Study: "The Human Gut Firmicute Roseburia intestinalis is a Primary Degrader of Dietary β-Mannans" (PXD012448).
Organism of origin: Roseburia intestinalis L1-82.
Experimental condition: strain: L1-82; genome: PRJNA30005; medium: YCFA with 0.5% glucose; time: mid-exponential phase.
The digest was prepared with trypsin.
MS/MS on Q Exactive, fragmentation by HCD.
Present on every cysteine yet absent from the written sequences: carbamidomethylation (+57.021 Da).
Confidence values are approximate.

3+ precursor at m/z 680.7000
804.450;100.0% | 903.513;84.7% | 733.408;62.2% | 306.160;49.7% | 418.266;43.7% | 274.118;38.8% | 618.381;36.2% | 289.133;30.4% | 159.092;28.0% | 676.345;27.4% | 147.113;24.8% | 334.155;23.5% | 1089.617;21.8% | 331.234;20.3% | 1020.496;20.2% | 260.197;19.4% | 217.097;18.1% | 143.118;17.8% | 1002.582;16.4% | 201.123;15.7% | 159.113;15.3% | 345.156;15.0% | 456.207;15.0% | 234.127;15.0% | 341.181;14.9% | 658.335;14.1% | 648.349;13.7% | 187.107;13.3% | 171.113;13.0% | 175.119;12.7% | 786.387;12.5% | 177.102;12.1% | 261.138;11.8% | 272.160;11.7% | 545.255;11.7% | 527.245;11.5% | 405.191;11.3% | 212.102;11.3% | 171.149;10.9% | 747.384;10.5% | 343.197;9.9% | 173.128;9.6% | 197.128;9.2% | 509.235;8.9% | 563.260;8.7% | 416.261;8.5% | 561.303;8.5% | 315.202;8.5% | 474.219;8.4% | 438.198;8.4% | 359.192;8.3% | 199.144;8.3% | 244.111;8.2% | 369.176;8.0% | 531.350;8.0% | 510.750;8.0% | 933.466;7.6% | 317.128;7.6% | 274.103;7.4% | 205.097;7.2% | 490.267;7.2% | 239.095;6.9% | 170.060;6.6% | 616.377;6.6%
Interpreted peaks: y1 (147.11); y2 (260.20); y3 (331.23); y4 (418.27); y5 (531.35); y6 (618.38); y7 (733.41); y8 (804.45); y9 (903.51); y10 (1002.58); y11 (1089.62); b2 (334.16); b3 (405.19); b5 (563.26); b6 (676.35); b7 (747.38); y4-NH3^2+ (201.12); b5-H2O (545.26); b6-H2O (658.34); b8-H2O (786.39); b9-H2O (933.47); b10-H2O (1020.50); a2 (306.16); a6 (648.35); int. GI-CO (143.12); int. SV-CO (159.11); int. GI (171.11); int. VV-CO (171.15); int. GF-CO (177.10); int. SV (187.11); int. VV (199.14); int. GF (205.10); int. TGI (272.16); int. ADS (274.10); int. ATGI (343.20); int. SLSA (359.19); immonium W (159.09)
Interpretation: WFATGIAGFSVVADSLSAIK
Match confidence: firm
Modified residues: none | Precursor error: +2.6 ppm | Matched intensity: 72% | Protein: Formate acetyltransferase (pflB, C7G8N9) | Position in protein: 530-549 | Observed mass: 2039.078 Da | Residues the ladder does not order: W1-F2, T4-G5, G8-F9